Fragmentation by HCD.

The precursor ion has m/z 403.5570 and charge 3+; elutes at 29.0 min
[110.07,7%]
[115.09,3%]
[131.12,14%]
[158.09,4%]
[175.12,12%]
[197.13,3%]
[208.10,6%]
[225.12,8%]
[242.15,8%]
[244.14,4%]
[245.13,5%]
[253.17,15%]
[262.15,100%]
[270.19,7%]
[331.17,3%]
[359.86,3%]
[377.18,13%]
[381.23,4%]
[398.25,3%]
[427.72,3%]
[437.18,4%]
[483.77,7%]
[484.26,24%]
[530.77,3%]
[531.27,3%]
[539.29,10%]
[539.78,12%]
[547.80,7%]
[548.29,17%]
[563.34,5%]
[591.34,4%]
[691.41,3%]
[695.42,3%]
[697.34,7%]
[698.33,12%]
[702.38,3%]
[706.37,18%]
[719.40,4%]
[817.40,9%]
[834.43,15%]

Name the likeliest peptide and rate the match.
1. LQIRPSHN[Deamidated]SR, probability 0.99

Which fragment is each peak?
262.15 y2; 484.26 y8^2+; 548.29 y9^2+; 377.18 y3; 698.33 y6; 175.12 y1; 539.78 y9-NH3^2+; 539.29 y9-H2O^2+; 225.12 b2-NH3; 242.15 b2; 110.07 Imm-H; 270.19 int IR; 245.13 y2-NH3; 244.14 y2-H2O; 158.09 y1-NH3; 437.18 int PSHN[Deamidated]; 398.25 int QIR; 695.42 b6; 427.72 y7^2+

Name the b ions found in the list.
b2 and b6.

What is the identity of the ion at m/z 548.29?
Ion: y9^2+. m/z: 548.29. Corresponds to the last 9 residues (QIRPSHNSR), charge 2+.

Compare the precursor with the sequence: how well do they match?
The error is +5.8 ppm relative to the theoretical m/z of 403.5547.

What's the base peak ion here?
m/z 262.15 corresponds to y2, i.e. the last 2 residues (SR), charge 1+.